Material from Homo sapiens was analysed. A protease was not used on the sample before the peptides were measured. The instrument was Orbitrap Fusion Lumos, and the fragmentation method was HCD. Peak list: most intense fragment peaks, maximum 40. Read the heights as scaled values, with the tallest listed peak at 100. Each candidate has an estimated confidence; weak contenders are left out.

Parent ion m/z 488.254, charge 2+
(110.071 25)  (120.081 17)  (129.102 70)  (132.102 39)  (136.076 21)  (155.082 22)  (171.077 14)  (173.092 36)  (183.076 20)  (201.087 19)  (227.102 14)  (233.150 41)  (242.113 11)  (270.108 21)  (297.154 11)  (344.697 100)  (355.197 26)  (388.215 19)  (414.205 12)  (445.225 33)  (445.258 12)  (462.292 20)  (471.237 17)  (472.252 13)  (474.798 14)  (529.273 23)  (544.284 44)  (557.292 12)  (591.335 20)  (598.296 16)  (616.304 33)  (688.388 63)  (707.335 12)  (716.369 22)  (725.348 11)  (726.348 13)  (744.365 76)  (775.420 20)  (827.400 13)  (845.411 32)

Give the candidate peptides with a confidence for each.
EASPEKTTL
Estimated confidence: firm, 99%
Not ruled out: none

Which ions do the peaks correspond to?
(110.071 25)[unassigned]  (120.081 17)[unassigned]  (129.102 70)[unassigned]  (132.102 39)[y1]  (136.076 21)[unassigned]  (155.082 22)[unassigned]  (171.077 14)[unassigned]  (173.092 36)[a2]  (183.076 20)[b2-H2O]  (201.087 19)[b2]  (227.102 14)[int. PE]  (233.150 41)[y2]  (242.113 11)[unassigned]  (270.108 21)[b3-H2O]  (297.154 11)[unassigned]  (344.697 100)[y6²⁺]  (355.197 26)[int. PEK]  (388.215 19)[y7²⁺]  (414.205 12)[unassigned]  (445.225 33)[unassigned]  (445.258 12)[unassigned]  (462.292 20)[y4]  (471.237 17)[unassigned]  (472.252 13)[unassigned]  (474.798 14)[unassigned]  (529.273 23)[unassigned]  (544.284 44)[unassigned]  (557.292 12)[int. PEKTT]  (591.335 20)[y5]  (598.296 16)[unassigned]  (616.304 33)[unassigned]  (688.388 63)[y6]  (707.335 12)[unassigned]  (716.369 22)[unassigned]  (725.348 11)[b7-H2O]  (726.348 13)[unassigned]  (744.365 76)[unassigned]  (775.420 20)[y7]  (827.400 13)[unassigned]  (845.411 32)[unassigned]

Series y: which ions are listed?
y1, y2, y4, y5, y6 and y7.